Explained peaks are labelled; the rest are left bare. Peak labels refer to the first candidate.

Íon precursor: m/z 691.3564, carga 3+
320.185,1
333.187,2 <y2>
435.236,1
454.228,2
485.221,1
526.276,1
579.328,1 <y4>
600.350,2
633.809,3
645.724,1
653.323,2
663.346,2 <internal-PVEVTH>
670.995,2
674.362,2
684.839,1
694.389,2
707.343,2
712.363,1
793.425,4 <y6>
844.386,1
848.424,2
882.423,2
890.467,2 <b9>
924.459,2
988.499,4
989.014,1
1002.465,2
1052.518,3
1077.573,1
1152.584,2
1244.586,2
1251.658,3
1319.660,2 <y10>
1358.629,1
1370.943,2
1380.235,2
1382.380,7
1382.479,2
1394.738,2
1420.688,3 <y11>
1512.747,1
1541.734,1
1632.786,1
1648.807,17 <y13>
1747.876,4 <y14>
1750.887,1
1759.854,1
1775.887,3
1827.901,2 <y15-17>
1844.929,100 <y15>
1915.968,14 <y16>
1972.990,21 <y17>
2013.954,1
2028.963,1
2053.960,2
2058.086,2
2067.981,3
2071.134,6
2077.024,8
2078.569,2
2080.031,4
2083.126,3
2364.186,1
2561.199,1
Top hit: VGAPVEVTHNFQVDFVWK
Certainty: 99%
Modified residues: none; Molecular formula: C98H142N24O26; Theoretical neutral mass: 2071.0527 Da; Share of listed intensity explained: 61%; Bonds covered: 11 of 17; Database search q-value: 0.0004; Cleavage: one end was not made by the enzyme

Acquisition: Source organism: Mus musculus. The sample: treatment: proximity-dependent biotinylation of Lima1 interactors; extract: anti-biotin antibody enrichment of biotinylated peptides. Digest: trypsin. Spectrometer: timsTOF Pro. Multiply charged fragments may be listed at their singly charged m/z, since the data were charge-deconvoluted.